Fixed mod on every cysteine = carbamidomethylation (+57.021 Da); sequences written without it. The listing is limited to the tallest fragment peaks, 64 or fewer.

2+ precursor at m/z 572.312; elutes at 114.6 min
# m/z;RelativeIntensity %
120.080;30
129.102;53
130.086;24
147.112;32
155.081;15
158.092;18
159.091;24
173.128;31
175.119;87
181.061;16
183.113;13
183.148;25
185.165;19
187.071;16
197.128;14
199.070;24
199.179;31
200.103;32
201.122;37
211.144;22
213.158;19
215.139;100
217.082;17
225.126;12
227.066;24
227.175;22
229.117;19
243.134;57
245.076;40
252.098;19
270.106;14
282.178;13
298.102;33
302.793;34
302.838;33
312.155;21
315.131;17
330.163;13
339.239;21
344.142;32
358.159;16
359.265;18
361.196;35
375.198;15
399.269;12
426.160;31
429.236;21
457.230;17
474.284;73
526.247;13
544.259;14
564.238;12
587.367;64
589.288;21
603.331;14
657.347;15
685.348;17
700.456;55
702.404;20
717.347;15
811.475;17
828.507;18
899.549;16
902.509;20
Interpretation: EDAQLLLWR
Est. probability: 99%
Modified residues: none; Elemental formula: C52H82N14O15; Monoisotopic mass: 1142.6084 Da; Backbone bonds with an ion: 7 of 8; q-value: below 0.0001; Organism: Proteus mirabilis; Neutral mass: 1142.609 Da
What each peak is: {"y1": 175.119, "y3": 474.284, "y4": 587.367, "y5": 700.456, "b2": 245.076, "y2": 361.196, "b3-H2O": 298.102, "b4-H2O": 426.160, "immonium W": 159.091, "b2-H2O": 227.066, "y1-NH3": 158.092, "y6": 828.507, "int. DAQ": 315.131, "a2": 217.082, "y6-NH3": 811.475, "y7": 899.549}

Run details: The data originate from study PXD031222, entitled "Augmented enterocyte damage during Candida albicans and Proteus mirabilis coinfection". Species in the dataset: Candida albicans and Proteus mirabilis HI4320. Experimental condition: strain: HI4320; medium: KBM cell culture medium; treatment: none (unconditioned medium); time: 5 h. Digestion of the proteins employed trypsin. MS/MS acquired on Q Exactive HF.